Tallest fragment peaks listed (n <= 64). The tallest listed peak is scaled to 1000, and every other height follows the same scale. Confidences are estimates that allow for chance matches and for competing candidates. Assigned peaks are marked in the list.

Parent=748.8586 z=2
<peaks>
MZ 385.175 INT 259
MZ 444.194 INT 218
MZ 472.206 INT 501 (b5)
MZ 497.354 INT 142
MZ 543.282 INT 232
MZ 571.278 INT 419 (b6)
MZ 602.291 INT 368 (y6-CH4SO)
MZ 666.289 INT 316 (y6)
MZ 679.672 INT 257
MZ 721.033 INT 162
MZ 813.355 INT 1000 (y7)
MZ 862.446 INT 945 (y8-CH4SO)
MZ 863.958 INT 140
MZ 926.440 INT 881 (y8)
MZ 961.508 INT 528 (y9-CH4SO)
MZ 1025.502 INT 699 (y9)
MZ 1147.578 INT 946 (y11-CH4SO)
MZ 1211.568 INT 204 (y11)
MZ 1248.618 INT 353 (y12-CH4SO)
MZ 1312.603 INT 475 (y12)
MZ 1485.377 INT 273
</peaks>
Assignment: SPTGEVIFGGETM(ox)R
Certainty: highly likely, 90%
Modified residues: oxidation on M13; Theoretical neutral mass: 1495.6977 Da; Error: +3.3 ppm; Intensity explained: 82%; Cleavages seen: 6 of 13; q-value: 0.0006; Source protein: Photosystem II CP43 reaction center protein (psbC, P56778); Taxon: Arabidopsis thaliana; Precursor neutral mass: 1495.703 Da

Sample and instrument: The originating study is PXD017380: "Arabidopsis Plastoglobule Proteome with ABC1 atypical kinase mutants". Taxonomy: Arabidopsis thaliana. Sample details: strain: Col-0; time: 2.5 weeks growth; medium: soil, 16 hour photoperiod. The digestion used trypsin. The instrument in this experiment was Q Exactive.